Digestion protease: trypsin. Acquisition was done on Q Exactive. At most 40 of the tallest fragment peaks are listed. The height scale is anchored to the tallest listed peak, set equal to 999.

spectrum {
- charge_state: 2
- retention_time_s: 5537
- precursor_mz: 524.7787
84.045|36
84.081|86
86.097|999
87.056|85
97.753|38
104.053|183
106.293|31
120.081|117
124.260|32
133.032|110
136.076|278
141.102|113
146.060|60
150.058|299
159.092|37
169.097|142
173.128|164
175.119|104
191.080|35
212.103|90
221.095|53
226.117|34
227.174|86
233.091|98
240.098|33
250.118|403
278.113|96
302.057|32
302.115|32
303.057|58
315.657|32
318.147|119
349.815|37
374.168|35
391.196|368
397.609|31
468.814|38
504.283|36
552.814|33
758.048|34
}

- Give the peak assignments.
  86.097 imm L/I, 87.056 a1, 104.053 imm M, 136.076 imm Y, 141.102 internal PA-CO, 150.058 y1, 169.097 internal PA, 212.103 internal NP, 221.095 y2, 227.174 internal II, 250.118 a2, 278.113 b2, 318.147 y3, 374.168 b3-NH3, 391.196 b3, 504.283 b4

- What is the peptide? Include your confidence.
  NYIIINPAM
Certainty: secure, 99%